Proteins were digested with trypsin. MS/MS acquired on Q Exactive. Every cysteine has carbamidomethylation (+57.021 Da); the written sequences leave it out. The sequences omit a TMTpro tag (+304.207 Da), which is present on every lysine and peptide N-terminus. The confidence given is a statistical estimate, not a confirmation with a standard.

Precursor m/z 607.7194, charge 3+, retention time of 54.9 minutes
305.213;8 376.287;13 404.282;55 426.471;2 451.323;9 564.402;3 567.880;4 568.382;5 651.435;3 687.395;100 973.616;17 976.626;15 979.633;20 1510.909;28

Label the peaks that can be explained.
ion	m/z
intact tag	305.21
a1	376.29
b1	404.28
y1	451.32
y2	564.40
y7(2+)	567.88
y7(2+) iso1	568.38
y3	651.44
b4	687.40

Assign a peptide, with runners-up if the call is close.
VPADIRLTSIK
How sure: 0.99

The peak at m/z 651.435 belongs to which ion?
m/z: 651.435 | Ion: y3 | Description: the last 3 residues (SIK), charge 1+